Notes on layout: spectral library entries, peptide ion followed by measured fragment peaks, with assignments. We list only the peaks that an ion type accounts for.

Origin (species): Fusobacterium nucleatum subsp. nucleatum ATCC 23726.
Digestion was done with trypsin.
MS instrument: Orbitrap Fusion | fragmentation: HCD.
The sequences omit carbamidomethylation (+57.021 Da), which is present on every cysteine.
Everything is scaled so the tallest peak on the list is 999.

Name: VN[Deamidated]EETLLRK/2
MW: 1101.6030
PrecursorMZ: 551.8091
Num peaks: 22
129.102 344 y1-H2O
130.086 97 y1-NH3
147.113 208 y1
215.103 257 b2
303.215 130 y2
316.151 119 a3
344.146 94 b3
371.235 105 y6-H2O^2+
374.120 115 N[Deamidated]EE internal
380.241 66 y6^2+
416.299 194 y3
435.757 207 y7-H2O^2+
444.762 155 y7^2+
493.271 108 y8-H2O^2+
502.276 632 y8^2+
529.383 280 y4
630.431 635 y5
741.463 121 y6-H2O
759.474 814 y6
985.533 93 y8-H2O
986.521 122 y8-NH3
1003.543 999 y8
Certainty: 0.99

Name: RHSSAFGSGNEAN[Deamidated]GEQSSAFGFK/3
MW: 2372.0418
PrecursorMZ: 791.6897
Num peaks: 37
172.071 248 GN internal
244.093 202 NE internal
284.088 192 N[Deamidated]GE-H2O internal
285.156 773 y5^2+
294.167 175 b2
302.099 153 N[Deamidated]GE internal
351.203 463 y3
372.183 219 b7^2+
406.694 205 b8-H2O^2+
415.700 139 b8^2+
435.205 257 b9-H2O^2+
468.233 170 b4
498.272 639 y4
501.232 358 b10^2+
511.275 218 a5
539.270 647 b5
557.243 244 b11-NH3^2+
565.754 593 b11^2+
569.310 296 y5
656.342 378 y6
658.344 468 a6
686.339 839 b6
802.398 165 a8
812.383 169 b8-H2O
830.395 285 b8
854.409 327 y8-NH3
859.419 195 a9
871.433 364 y8
887.415 643 b9
1000.480 199 y9
1001.463 637 b10
1057.499 507 y10
1102.513 301 a11
1130.502 446 b11
1172.526 999 y11
1201.541 166 b12
1243.559 565 y12
Certainty: 0.99

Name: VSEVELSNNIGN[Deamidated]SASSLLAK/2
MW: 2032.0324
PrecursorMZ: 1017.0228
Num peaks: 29
169.097 119 b2-H2O
187.108 114 b2
199.072 128 SE-H2O internal
201.124 330 y2-NH3
215.139 158 EL-CO internal
217.082 274 SE internal
218.150 371 y2
228.135 117 NI internal
229.119 382 EV internal
243.134 166 EL internal
298.140 716 b3-H2O
316.151 613 b3
331.234 362 y3
342.204 131 VEL internal
415.220 114 b4
444.320 138 y4
445.194 352 SEVE internal
531.353 124 y5
544.262 146 b5
618.384 189 y6
689.421 158 y7
776.453 653 y8
891.480 308 y9
948.501 999 y10
1061.588 286 y11
1175.631 186 y12
1289.673 158 y13
1376.705 265 y14
1489.790 155 y15
Certainty: 0.99